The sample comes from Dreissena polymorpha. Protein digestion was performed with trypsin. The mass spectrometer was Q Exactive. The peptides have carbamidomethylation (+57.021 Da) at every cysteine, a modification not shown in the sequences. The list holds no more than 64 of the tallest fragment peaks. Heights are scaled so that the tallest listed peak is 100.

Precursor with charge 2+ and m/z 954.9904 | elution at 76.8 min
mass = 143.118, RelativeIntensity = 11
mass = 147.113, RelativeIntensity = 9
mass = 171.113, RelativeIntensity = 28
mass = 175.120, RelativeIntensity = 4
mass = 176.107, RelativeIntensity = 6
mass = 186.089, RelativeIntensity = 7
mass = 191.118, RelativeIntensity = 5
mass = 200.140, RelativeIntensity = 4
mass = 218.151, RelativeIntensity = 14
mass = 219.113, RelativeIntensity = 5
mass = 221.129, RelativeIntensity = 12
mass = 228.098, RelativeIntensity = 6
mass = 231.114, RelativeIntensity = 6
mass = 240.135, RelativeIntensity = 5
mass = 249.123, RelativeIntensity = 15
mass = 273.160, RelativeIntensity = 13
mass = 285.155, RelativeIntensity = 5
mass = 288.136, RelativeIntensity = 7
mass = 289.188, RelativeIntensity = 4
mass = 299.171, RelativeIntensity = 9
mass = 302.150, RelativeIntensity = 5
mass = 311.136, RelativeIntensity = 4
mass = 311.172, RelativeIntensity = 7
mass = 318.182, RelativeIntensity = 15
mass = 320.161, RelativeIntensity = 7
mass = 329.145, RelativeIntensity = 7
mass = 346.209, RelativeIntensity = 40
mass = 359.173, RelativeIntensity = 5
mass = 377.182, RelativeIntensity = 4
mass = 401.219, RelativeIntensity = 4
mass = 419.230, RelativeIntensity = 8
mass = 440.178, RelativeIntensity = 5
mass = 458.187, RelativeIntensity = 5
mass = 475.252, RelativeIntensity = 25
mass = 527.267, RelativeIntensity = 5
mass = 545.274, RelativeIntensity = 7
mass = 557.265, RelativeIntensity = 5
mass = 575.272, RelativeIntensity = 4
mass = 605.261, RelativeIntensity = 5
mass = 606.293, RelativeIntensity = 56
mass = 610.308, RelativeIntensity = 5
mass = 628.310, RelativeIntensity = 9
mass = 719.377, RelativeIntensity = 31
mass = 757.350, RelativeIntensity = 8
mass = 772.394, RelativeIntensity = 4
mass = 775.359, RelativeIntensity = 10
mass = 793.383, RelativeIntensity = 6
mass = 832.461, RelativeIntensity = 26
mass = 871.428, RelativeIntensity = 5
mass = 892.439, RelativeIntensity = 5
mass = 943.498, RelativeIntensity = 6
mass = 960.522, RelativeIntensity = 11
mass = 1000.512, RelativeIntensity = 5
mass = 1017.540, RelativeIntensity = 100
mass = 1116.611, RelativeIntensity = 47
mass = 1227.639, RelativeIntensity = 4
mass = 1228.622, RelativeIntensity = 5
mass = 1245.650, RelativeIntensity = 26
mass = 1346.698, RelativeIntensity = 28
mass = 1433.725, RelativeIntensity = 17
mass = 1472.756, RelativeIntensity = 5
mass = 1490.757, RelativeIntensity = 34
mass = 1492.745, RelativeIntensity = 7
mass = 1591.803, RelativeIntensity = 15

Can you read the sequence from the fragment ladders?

The precursor m/z of 954.9904 at charge 2+ translates to a neutral mass of 1907.966 Da.

Reading from the C-terminal end, the y series starts at water plus a proton (19.018):
y1 147.113: +128.095 = K
y2 218.151: +71.038 = A
y3 289.188: +71.037 = A
y4 346.209: +57.021 = G
y5 475.252: +129.043 = E
y6 606.293: +131.041 = M
y7 719.377: +113.084 = L/I
y8 832.461: +113.084 = L/I
y9 960.522: +128.061 = Q
y10 1017.540: +57.018 = G
y11 1116.611: +99.071 = V
y12 1245.650: +129.039 = E
y13 1346.698: +101.048 = T
y14 1433.725: +87.027 = S
y15 1490.757: +57.032 = G
y16 1591.803: +101.046 = T
Remaining mass between the last y ion and MH+: 317.17 = a stretch of undetermined residues

b series, N-terminal end first, starting from the mass of a proton (1.007):
b2 171.113: +170.106 = tentatively A + V, or G + L/I, order unknown
b3 318.182: +147.069 = F
b4 419.230: +101.048 = T
b(n) 892.439: +473.209 = a stretch of undetermined residues

So far the sequence reads <gap 170.106>FTGSTEVGQLLMEGAAK, with masses in place of the unread parts. Mass does not tell L from I, so L stands for either.

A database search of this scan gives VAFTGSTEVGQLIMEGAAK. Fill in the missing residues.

Gap 170.106 -> VA (170.106)
Total: 1907.966 Da calculated, 1907.966 Da from the precursor.

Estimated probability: 99%
Ion assignments: y10 at 1017.540 | y6 at 606.293 | y11 at 1116.611 | y4 at 346.209 | y15 at 1490.757 | y7 at 719.377 | y13 at 1346.698 | b2 at 171.113 | y8 at 832.461 | y12 at 1245.650 | y5 at 475.252 | y14 at 1433.725 | b3 at 318.182 | int. FT at 249.123 | y16 at 1591.803 | y2 at 218.151 | int. FT-CO at 221.129 | a2 at 143.118 | y9 at 960.522 | b8-H2O at 775.359 | int. GQL at 299.171 | y1 at 147.113 | b4 at 419.230 | int. EGAA at 329.145 | int. GQ at 186.089 | b6-H2O at 545.274 | int. AFT at 320.161 | y9-NH3 at 943.498 | int. FT-H2O at 231.114 | int. AF at 219.113 | y12-NH3 at 1228.622 | int. AFT-H2O at 302.150 | int. AF-CO at 191.118 | y10-NH3 at 1000.512 | int. VGQ at 285.155 | y15-H2O at 1472.756 | b9 at 892.439 | b4-H2O at 401.219 | y3 at 289.188 | int. AFTG at 377.182 | y12-H2O at 1227.639 | y2-H2O at 200.140